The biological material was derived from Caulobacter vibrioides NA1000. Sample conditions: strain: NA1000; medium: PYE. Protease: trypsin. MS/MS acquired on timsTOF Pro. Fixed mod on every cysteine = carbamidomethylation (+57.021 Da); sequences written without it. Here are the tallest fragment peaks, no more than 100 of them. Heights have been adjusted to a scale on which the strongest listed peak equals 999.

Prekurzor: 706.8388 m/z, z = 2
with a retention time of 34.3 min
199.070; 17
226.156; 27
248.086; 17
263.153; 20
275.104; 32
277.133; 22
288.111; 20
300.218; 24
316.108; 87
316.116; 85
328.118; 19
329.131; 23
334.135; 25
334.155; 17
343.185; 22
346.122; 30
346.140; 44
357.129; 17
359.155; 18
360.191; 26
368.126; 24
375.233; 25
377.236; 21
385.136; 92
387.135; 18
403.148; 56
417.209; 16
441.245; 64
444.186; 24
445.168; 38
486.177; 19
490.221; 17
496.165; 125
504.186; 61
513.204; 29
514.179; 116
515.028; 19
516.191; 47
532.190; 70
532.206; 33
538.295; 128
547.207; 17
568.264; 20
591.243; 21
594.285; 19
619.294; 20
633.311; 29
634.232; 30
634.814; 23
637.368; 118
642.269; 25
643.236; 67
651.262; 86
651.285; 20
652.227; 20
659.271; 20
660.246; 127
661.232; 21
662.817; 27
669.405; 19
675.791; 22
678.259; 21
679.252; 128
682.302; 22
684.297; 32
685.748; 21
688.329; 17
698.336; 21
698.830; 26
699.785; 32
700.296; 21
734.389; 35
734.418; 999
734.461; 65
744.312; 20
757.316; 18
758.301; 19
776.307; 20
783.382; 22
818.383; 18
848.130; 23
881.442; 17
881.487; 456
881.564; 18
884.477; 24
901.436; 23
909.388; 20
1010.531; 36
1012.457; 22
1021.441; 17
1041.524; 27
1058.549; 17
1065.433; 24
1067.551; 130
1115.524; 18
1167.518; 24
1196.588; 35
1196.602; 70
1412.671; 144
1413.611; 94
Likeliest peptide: ESQ[Deamidated]GEFPVYISR
ID confidence: 99%
Not ruled out: none
Monoisotopic mass: 1411.6620 Da
Error: +0.8 ppm
Explained intensity: 55%
Backbone bonds with an ion: 8 of 11
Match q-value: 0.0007
Taxon: Caulobacter vibrioides
Neutral mass: 1411.663 Da
Peak annotations: 375.233 -> y3; 538.295 -> y4; 637.368 -> y5; 734.418 -> y6; 881.487 -> y7; 441.245 -> y7^2; 1010.531 -> y8; 1067.551 -> y9; 1196.588 -> y10; 346.122 -> b3; 403.148 -> b4; 532.190 -> b5; 679.252 -> b6; 776.307 -> b7; 633.311 -> y11-H2O^2; 199.070 -> b2-H2O; 328.118 -> b3-H2O; 385.136 -> b4-H2O; 514.179 -> b5-H2O; 758.301 -> b7-H2O; 651.262 -> a6; 698.336 -> p-NH3^2; 1412.671 -> p; 360.191 -> int. PVY